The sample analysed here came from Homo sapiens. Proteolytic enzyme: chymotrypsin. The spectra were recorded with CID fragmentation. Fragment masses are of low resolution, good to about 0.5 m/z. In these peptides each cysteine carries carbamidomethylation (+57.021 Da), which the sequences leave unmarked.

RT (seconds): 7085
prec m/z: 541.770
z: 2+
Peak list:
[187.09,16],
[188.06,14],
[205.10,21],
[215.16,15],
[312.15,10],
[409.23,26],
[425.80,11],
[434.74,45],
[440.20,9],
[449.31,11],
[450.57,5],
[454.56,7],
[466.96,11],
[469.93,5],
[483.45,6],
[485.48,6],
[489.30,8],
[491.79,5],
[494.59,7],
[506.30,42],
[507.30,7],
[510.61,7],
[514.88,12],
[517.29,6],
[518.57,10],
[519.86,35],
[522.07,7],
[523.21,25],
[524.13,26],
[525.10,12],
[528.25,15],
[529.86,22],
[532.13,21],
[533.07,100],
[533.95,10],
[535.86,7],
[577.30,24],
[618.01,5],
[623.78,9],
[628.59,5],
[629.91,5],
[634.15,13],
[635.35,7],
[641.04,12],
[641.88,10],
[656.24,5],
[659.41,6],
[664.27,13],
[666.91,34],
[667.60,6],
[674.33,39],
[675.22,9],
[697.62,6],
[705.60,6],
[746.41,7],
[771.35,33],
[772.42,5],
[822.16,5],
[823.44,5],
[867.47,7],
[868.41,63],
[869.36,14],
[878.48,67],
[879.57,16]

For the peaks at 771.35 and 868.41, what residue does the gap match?
The gap comes to 97.06. The residue that fits is proline (P), residue mass 97.05.

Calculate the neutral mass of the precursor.
Neutral mass = 2 × (m/z − 1.00728) = 1081.525 Da.

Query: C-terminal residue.
W (tryptophan).

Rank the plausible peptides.
DVPPPAGPFW
Est. probability: 0.99

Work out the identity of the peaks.
187.09 (a2 or y1-H2O); 205.10 (y1); 215.16 (b2); 312.15 (b3); 409.23 (b4); 449.31 (y3); 506.30 (y4 or b5); 533.07 (prec-H2O(2+)); 577.30 (y5 or b6); 674.33 (y6); 675.22 (y6 iso1); 771.35 (y7); 772.42 (y7 iso1); 868.41 (y8); 869.36 (y8 iso1); 878.48 (b9); 879.57 (b9 iso1)

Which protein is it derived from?
Napsin-A (NAPSA, O96009), residues 362 to 371.

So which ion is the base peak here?
At m/z 533.07: prec-H2O(2+), corresponding to the whole peptide after loss of water.

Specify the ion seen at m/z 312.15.
The ion b3 accounts for m/z 312.15: the first 3 residues (DVP), charge 1+.

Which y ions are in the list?
y1, y3, y6, y7 and y8.